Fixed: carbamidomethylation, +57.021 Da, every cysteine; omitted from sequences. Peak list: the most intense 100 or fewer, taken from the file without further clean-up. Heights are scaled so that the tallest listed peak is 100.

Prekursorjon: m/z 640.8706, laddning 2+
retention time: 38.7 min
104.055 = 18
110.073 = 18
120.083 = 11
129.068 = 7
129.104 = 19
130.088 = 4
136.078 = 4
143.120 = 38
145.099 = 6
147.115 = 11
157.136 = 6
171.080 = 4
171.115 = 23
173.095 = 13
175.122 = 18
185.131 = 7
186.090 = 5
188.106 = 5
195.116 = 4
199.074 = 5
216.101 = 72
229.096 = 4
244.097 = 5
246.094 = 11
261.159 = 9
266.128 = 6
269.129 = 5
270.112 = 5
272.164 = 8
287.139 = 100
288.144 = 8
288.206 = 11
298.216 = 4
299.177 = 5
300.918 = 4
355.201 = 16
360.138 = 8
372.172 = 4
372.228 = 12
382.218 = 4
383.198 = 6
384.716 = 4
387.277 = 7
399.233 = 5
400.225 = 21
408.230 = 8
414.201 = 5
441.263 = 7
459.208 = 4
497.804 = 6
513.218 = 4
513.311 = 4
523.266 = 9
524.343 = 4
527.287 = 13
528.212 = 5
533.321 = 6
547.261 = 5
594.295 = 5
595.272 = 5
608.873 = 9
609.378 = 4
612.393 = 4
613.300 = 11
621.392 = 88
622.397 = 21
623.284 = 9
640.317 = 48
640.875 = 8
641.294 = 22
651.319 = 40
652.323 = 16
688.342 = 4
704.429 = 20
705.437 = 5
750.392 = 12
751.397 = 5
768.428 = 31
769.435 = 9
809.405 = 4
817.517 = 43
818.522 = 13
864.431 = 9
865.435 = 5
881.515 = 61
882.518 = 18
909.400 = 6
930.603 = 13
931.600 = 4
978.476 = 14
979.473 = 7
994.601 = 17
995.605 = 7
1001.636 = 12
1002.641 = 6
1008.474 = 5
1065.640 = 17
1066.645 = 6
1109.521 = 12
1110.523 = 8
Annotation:
- y_1 +R, 175.122
- y_2 +I, 288.206
- y_3 +V, 387.277
- y_4 +H, 524.343
- y_5 +P, 621.392
- y_6 +M(ox), 768.428
- y_6^2+, 384.716
- y_7 +L, 881.515
- y_7^2+, 441.263
- y_8 +I, 994.601
- y_8^2+, 497.804
- y_9 +A, 1065.640
- y_9^2+, 533.321
- b_2 +TN, 216.101
- b_3 +A, 287.139
- b_4 +I, 400.225
- b_5 +L, 513.311
- y_6-CH4SO, 704.429
- y_7-CH4SO, 817.517
- y_8-CH4SO, 930.603
- y_9-CH4SO, 1001.636
- b_2-NH3, 199.074
- b_3-H2O, 269.129
- b_3-NH3, 270.112
- b_4-H2O, 382.218
- b_4-NH3, 383.198
- a_2, 188.106
- a_4, 372.228
- precursor-CH4SO^2+, 608.873
- int AI-CO, 157.136
- int AI, 185.131
- int NA, 186.090
- int AIL, 298.216
- int NAI, 299.177
- imm(M), 104.055
- imm(H), 110.073
- b_3 isotope, 288.144
- precursor-CH4SO^2+ isotope, 609.378
- y_5 isotope, 622.397
- y_6-CH4SO isotope, 705.437
- y_6 isotope, 769.435
- y_7-CH4SO isotope, 818.522
- y_7 isotope, 882.518
- y_8-CH4SO isotope, 931.600
- y_8 isotope, 995.605
- y_9-CH4SO isotope, 1002.641
- y_9 isotope, 1066.645
Peptide candidates:
1. TNAILM(ox)PHVIR, probability 99%
Modifications: oxidation on M6; Theoretical neutral mass: 1279.7071 Da; Matched intensity: 59%; Backbone bonds with an ion: 9 of 10; Residues whose order the peaks leave open: T1-N2

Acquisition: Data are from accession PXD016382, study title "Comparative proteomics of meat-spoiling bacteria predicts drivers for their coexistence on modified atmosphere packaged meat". Conditions of this sample: material: bacterial cells; medium: meat simulation medium; time: exponential growth phase. The peptides come from proteins digested with trypsin. Run on Q Exactive HF-X, fragmented with HCD.